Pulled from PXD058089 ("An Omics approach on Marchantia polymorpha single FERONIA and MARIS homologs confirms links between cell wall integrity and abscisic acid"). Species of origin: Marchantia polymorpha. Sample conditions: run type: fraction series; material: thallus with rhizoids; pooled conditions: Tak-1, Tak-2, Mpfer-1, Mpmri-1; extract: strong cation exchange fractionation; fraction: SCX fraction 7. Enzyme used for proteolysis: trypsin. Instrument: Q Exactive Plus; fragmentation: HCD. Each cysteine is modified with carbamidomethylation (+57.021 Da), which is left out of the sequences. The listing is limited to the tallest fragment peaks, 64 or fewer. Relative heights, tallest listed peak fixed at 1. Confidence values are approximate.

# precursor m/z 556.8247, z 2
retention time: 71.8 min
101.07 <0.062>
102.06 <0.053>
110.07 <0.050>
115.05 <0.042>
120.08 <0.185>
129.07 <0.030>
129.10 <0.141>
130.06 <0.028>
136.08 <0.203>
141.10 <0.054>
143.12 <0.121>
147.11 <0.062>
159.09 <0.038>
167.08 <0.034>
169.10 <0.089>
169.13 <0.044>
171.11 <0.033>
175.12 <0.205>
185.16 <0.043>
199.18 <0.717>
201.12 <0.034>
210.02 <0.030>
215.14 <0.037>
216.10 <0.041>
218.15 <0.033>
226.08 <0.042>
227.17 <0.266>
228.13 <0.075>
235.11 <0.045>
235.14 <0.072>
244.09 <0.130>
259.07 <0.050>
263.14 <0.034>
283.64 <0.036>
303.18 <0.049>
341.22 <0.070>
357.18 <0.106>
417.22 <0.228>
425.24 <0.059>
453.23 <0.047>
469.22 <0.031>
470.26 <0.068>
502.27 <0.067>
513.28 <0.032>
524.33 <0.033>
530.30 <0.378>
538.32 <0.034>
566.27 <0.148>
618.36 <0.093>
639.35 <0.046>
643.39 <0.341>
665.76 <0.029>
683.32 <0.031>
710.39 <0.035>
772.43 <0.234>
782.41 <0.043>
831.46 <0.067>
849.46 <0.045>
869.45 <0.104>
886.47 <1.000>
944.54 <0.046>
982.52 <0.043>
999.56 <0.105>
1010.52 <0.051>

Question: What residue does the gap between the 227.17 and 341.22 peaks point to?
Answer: Spacing 114.05 -> asparagine (N), residue mass 114.04.

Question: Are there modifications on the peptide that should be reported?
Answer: No.

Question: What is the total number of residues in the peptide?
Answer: 9 amino acid residues.

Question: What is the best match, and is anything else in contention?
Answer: LLNELLNQR
Certainty: very high

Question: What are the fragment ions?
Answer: 101.07 Q immonium, 102.06 E immonium, 175.12 y1, 199.18 a2, 216.10 internal NE-CO, 226.08 internal NE-H2O, 227.17 b2, 228.13 internal LN, 244.09 internal NE, 303.18 y2, 341.22 b3, 357.18 internal LNE, 417.22 y3, 453.23 b4-NH3, 470.26 b4, 513.28 y4-NH3, 530.30 y4, 643.39 y5, 772.43 y6, 869.45 y7-NH3, 886.47 y7, 982.52 y8-NH3, 999.56 y8

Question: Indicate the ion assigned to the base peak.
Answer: Peak m/z 886.47 -> y7: the last 7 residues (NELLNQR), charge 1+.

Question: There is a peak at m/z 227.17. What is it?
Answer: Identity of m/z 227.17: b2 - the first 2 residues (LL), charge 1+.

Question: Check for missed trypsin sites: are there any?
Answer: No, none.

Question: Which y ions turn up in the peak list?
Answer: y1, y2, y3, y4, y5, y6, y7 and y8.